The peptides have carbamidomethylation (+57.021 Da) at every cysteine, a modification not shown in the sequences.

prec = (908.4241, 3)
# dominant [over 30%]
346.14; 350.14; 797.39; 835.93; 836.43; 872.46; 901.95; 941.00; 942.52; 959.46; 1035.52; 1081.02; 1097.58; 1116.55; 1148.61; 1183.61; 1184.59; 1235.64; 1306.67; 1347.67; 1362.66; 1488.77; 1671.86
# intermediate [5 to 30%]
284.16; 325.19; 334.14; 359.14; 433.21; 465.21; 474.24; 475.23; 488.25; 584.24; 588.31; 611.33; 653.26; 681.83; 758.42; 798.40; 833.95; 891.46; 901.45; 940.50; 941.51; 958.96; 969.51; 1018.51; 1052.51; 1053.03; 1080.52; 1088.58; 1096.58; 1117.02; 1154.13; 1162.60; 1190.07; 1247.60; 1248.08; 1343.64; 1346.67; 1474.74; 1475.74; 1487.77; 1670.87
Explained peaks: {"y5": 611.33, "y7": 797.39, "y10": 1096.58, "y11": 1183.61, "y12": 1346.67, "y13": 1474.74, "y15": 1670.87, "y15++": 835.93, "y16++": 901.45, "y17++": 958.96, "y19++": 1080.52, "b3": 346.14, "int. PVQ": 325.19, "int. DFA": 334.14, "int. GWD": 359.14, "int. VDFA": 433.21, "int. PVQY": 488.25, "y15++ isotope": 836.43, "y17++ isotope": 959.46, "y19++ isotope": 1081.02, "y12 isotope": 1347.67, "y13 isotope": 1475.74, "y15 isotope": 1671.86}
Top hit: MVDFAGWDMPVQYSSVIGEHEAVR, probability 90%
Modified residues: none | Monoisotopic mass: 2722.2520 Da | Error: -0.5 ppm | Matched intensity: 41% | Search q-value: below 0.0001 | Source protein: Aminomethyltransferase (gcvT, Q1D7X4) | Residues: 20-43 | Taxon: Myxococcus xanthus | Neutral mass: 2722.250 Da

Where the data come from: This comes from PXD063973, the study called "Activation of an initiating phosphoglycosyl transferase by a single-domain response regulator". Organism(s): Myxococcus xanthus DK 1622. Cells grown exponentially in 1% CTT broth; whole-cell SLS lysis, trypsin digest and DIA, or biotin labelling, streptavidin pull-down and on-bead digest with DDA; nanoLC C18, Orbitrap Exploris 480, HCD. Sample conditions: strain: DK1622 background; material: cells. Proteins were proteolysed with trypsin. Which instrument and fragmentation? Orbitrap Exploris 480 and HCD.